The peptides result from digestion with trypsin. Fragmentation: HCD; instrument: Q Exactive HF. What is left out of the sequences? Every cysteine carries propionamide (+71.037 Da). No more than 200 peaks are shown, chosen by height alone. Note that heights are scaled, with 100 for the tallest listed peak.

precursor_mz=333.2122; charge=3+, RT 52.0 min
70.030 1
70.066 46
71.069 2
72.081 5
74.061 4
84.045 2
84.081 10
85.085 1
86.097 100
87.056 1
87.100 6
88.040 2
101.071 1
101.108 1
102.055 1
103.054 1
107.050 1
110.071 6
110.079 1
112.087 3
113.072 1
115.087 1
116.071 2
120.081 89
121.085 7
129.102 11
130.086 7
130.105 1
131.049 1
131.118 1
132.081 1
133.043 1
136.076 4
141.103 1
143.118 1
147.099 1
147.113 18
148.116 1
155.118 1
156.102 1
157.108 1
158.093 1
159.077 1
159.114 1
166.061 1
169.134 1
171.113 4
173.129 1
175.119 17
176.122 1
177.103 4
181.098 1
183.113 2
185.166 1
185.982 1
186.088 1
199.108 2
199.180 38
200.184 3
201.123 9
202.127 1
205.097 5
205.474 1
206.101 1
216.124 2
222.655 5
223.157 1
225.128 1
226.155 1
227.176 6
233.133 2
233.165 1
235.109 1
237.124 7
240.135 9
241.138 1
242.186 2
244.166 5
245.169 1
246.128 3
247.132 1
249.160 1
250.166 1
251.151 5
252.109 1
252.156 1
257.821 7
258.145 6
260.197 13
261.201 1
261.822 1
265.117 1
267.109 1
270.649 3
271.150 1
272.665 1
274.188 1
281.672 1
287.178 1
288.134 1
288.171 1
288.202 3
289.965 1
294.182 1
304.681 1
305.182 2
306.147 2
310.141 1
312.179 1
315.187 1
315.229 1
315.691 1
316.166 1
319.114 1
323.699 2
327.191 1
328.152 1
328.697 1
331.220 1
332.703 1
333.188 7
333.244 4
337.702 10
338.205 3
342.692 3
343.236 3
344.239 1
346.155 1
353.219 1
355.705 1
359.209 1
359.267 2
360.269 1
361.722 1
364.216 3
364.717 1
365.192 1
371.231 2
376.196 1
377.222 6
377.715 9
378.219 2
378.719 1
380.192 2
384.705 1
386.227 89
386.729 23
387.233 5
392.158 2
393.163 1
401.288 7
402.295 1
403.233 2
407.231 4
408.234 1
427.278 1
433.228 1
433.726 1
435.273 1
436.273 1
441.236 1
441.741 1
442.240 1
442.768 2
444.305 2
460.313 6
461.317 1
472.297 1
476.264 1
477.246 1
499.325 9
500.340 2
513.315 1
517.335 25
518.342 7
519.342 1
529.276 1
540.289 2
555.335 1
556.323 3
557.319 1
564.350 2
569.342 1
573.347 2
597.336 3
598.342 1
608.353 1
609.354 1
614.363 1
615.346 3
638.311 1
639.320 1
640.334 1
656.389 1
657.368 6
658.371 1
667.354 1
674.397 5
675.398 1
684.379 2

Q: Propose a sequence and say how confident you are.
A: LIPTELRR
ID confidence: firm
Could also be: -

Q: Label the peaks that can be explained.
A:
175.12 → y1+
331.22 → y2+
444.31 → y3+
222.66 → y3++
573.35 → y4+
287.18 → y4++
674.40 → y5+
337.70 → y5++
386.23 → y6++
257.82 → y6+++
442.77 → y7++
227.18 → b2+
157.11 → y1-H2O+
158.09 → y1-NH3+
427.28 → y3-NH3+
555.34 → y4-H2O+
556.32 → y4-NH3+
656.39 → y5-H2O+
657.37 → y5-NH3+
328.70 → y5-H2O++
377.22 → y6-H2O++
377.72 → y6-NH3++
199.18 → a2+
171.11 → int. PT-CO
181.10 → int. PT-H2O
199.11 → int. PT
310.14 → int. PTE-H2O
328.15 → int. PTE
441.24 → int. IPTE
597.34 → int. PTELR
70.07 → immonium P
74.06 → immonium T
84.05 → immonium E-H2O
86.10 → immonium L/I
102.06 → immonium E
112.09 → immonium R-NH3
71.07 → immonium P iso1
87.10 → immonium L/I iso1
176.12 → y1+ iso1
200.18 → a2+ iso1
223.16 → y3++ iso1
338.21 → y5++ iso1
378.22 → y6-NH3++ iso1
378.72 → y6-NH3++ iso2
386.73 → y6++ iso1
387.23 → y6++ iso2
598.34 → int. PTELR iso1
658.37 → y5-NH3+ iso1
675.40 → y5+ iso1